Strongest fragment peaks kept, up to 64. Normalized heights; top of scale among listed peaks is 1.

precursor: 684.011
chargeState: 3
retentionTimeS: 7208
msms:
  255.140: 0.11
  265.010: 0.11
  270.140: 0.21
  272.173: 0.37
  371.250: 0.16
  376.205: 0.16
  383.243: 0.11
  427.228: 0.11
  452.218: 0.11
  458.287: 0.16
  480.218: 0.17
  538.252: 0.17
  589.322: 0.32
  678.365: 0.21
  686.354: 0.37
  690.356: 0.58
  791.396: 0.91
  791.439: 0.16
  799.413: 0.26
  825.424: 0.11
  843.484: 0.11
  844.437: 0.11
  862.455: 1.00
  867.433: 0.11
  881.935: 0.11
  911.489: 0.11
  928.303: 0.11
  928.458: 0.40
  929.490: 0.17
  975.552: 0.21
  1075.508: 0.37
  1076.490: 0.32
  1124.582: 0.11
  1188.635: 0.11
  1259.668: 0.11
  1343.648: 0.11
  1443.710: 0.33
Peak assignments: 272.173: y2, 589.322: y5, 690.356: y6, 791.396: y7, 862.455: y8, 270.140: b3, 799.413: b8, 928.458: b9, 1075.508: b10, 844.437: y8-H2O, 881.935: y16-H2O 2+, 1124.582: b11-CH4SO, 1443.710: b14-H2O
Suggested sequence: APTLSTDIEM(ox)IATTMSVPR
How sure: 99%
PTMs: oxidation on M10
Monoisotopic mass: 2049.0122 Da
Explained intensity: 58%
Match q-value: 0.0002
Measured neutral mass: 2049.011 Da
Order not shown by the fragments: A1-T3, L4-I8, M15-V17, P18-R19

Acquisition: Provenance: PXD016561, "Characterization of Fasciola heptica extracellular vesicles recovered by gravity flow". The analysed material came from Fasciola hepatica. Recorded for this sample: material: extracellular vesicles from excretory-secretory products; time: adult stage, 5 h culture; extract: gravity flow dialysis isolation. Protein digestion was performed with trypsin.